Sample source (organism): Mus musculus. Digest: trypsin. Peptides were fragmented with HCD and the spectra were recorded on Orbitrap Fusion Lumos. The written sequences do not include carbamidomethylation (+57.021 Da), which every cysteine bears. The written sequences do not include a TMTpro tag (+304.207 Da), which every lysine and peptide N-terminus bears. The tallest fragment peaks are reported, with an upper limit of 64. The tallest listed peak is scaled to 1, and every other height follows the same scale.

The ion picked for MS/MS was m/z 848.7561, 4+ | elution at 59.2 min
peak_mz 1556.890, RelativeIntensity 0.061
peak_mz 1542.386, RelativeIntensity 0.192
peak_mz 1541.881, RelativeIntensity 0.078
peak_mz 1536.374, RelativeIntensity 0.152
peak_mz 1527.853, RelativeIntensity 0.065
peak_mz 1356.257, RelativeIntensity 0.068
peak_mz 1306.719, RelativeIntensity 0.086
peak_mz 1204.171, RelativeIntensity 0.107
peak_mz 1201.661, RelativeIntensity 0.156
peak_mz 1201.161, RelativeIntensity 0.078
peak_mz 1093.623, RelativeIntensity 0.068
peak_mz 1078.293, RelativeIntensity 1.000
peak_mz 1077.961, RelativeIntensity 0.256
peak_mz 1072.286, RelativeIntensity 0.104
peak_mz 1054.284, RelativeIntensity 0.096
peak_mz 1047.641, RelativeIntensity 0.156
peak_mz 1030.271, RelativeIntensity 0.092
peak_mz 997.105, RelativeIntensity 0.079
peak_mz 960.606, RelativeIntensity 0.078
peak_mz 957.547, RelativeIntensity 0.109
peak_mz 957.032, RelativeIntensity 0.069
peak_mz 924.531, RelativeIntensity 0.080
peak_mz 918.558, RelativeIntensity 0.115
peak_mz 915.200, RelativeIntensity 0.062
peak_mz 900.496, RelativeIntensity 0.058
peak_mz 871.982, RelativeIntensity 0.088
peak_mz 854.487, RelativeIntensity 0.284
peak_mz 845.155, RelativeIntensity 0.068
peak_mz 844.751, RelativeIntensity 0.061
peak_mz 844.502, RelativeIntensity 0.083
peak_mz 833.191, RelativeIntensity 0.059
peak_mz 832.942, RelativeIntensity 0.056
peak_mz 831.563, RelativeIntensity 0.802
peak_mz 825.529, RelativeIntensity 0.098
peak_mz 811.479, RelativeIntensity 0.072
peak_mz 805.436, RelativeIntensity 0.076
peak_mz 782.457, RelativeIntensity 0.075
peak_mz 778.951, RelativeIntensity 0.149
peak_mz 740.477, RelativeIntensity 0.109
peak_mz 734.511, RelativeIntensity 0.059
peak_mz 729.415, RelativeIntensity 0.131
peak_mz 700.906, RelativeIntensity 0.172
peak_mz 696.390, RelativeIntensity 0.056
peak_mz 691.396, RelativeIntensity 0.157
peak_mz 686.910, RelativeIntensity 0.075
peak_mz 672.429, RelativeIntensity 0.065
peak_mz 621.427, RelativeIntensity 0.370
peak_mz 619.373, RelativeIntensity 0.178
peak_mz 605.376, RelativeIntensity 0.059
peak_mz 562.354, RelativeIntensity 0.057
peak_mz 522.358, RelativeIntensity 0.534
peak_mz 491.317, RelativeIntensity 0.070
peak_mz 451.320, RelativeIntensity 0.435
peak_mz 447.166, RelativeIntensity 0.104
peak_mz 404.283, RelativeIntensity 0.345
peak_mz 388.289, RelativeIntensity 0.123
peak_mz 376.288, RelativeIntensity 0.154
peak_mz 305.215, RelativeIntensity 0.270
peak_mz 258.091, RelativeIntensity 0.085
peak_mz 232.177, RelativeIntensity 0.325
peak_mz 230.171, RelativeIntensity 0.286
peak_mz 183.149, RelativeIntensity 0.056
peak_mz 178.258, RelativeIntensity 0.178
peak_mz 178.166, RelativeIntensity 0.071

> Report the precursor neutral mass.
The m/z less the proton mass (1.00728), all multiplied by 4, is 3390.995 Da.

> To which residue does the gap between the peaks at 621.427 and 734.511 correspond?
Here the gap is 113.084, a match for leucine or isoleucine (L/I) with its residue mass of 113.084.

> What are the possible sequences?
VSAENKYGVGEGLKSEPIVAK (almost certain)

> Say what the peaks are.
305.215 is cleaved tag | 376.288 is a1 | 404.283 is b1 | 451.320 is y1 | 491.317 is b2 | 522.358 is y2 | 562.354 is b3 | 619.373 is b6^2 | 621.427 is y3 | 691.396 is b4 | 700.906 is b7^2 | 729.415 is b8^2 | 734.511 is y4 | 740.477 is y8^2 | 778.951 is b9^2 | 782.457 is b14^3 | 805.436 is b5 | 811.479 is b15^3 | 825.529 is y10^2 | 831.563 is y5 | 844.502 is precursor-17^4 | 844.751 is precursor-17^4 isotope | 854.487 is b16^3 | 871.982 is b11^2 | 900.496 is b12^2 | 918.558 is y12^2 | 924.531 is b18^3 | 957.032 is b13^2 | 957.547 is b19^3 | 960.606 is y6 | 1047.641 is y7 | 1556.890 is b9

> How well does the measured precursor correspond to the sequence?
The theoretical m/z is 848.7540, which gives an error of +2.5 ppm.

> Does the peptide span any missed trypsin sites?
Yes, 2: after K6 and K14.

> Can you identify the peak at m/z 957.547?
At m/z 957.547: b19^3, corresponding to the first 19 residues (VSAENKYGVGEGLKSEPIV), charge 3+.

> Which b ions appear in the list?
b1, b2, b3, b4, b5, b6, b7, b8, b9, b11, b12, b13, b14, b15, b16, b18 and b19.